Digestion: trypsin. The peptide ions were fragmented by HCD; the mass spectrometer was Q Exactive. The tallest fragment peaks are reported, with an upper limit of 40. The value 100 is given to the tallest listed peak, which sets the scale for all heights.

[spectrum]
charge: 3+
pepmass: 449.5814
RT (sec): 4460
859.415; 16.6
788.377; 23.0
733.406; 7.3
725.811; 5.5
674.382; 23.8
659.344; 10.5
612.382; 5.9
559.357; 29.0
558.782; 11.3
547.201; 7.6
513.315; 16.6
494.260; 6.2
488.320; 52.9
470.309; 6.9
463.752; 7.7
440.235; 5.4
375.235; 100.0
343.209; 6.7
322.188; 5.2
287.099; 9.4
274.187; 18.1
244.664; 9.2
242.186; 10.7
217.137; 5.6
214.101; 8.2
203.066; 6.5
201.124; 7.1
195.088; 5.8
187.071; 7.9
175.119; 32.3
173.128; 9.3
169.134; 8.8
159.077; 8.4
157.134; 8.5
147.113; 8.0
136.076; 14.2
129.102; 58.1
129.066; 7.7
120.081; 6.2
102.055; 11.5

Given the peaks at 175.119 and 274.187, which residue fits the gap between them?
Spacing 99.068 -> valine (V), residue mass 99.068.

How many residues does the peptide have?
It has 13 residues.

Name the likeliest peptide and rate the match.
LKAGESSDALTVR (98%)

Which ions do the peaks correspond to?
375.24 → y(3)
488.32 → y(4)
175.12 → y(1)
559.36 → y(5)
674.38 → y(6)
788.38 → b(8)
274.19 → y(2)
859.42 → b(9)
102.06 → imm(E)
242.19 → b(2)
173.13 → internal TV-CO
244.66 → y(4) 2+
159.08 → internal GE-CO
187.07 → internal GE
129.07 → internal AG
201.12 → internal TV
470.31 → y(4)-H2O
203.07 → internal SD

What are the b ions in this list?
b2, b8 and b9.

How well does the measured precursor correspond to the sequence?
With a calculated m/z of 449.5807, the error comes to +1.7 ppm.

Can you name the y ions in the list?
y1, y2, y3, y4, y5 and y6.

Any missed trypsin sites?
1 missed: after K2.